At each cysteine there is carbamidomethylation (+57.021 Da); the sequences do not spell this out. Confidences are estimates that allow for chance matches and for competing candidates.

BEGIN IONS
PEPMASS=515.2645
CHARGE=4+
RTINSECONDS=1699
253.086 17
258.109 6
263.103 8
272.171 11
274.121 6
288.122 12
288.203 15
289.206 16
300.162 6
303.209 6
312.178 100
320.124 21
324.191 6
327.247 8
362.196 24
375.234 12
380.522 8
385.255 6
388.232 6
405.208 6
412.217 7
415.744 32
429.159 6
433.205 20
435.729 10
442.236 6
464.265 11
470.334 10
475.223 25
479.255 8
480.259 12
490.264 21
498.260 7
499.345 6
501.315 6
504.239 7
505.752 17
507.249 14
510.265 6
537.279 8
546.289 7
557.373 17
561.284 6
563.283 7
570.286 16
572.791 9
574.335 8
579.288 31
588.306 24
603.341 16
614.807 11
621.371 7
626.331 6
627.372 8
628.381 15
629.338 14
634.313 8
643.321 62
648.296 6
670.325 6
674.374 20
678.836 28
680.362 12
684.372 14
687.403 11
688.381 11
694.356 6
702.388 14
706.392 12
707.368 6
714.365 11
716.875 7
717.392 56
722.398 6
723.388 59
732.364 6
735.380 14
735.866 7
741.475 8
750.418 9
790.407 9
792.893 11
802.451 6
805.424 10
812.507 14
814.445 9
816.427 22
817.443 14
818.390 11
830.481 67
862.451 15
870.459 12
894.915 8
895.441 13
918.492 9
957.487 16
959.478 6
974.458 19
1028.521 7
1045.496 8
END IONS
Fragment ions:
| m/z | ion |
|---|---|
| 312.178 | y2 |
| 626.331 | y5 |
| 723.388 | y6 |
| 362.196 | y6^2 |
| 870.459 | y7 |
| 435.729 | y7^2 |
| 957.487 | y8 |
| 479.255 | y8^2 |
| 1028.521 | y9 |
| 579.288 | y10^2 |
| 614.807 | y11^2 |
| 643.321 | y12^2 |
| 678.836 | y13^2 |
| 735.380 | y14^2 |
| 792.893 | y15^2 |
| 702.388 | b7 |
| 816.427 | b17^2 |
| 570.286 | y10-18^2 |
| 634.313 | y12-18^2 |
| 670.325 | y13-17^2 |
| 684.372 | b7-18 |
| 258.109 | int GAE |
| 320.124 | int GFD |
| 412.217 | int PAKD |
| 433.205 | int IGFD |
Candidate: GVIGFDLAGAEASFPAKDHR
Certainty: confident, 99%
PTMs: none
Chemical formula: C92H140N26O28
Precursor mass error: -2.0 ppm
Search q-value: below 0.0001
Observed mass: 2057.029 Da

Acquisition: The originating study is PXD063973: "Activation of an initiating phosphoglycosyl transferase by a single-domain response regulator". The sample was taken from Myxococcus xanthus DK 1622. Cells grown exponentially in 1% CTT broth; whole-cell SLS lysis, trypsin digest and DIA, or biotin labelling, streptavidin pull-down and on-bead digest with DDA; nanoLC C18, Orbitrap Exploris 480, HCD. Experimental condition: strain: DK1622 background; material: cells. Proteolysis: trypsin. Which instrument and fragmentation? Orbitrap Exploris 480 and HCD.